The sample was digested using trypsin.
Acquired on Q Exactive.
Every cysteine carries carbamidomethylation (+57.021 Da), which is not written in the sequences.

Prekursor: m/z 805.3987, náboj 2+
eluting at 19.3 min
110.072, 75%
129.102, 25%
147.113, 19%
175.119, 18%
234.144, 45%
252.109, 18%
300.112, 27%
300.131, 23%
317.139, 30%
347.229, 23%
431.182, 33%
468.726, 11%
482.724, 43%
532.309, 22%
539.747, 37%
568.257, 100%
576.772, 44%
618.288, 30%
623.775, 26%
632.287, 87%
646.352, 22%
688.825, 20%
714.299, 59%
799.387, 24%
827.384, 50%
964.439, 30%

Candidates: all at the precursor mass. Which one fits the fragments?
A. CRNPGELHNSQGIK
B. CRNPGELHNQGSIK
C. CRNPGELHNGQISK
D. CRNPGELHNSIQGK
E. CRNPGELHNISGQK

C fits best. Count of matched b and y ions: 10 for A, 12 for B, 15 for C, 10 for D and 10 for E.

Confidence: 0.99
Assignments: 147.113 y1; 234.144 y2; 347.229 y3; 532.309 y5; 646.352 y6; 317.139 b2; 431.182 b3; 714.299 b6; 827.384 b7; 964.439 b8; 482.724 b8(2+); 539.747 b9(2+); 568.257 b10(2+); 632.287 b11(2+); 688.825 b12(2+); 129.102 y1-H2O; 300.112 b2-NH3; 623.775 b11-NH3(2+); 799.387 a7; 252.109 internal-HN; 300.131 internal-NGQ; 110.072 Imm-H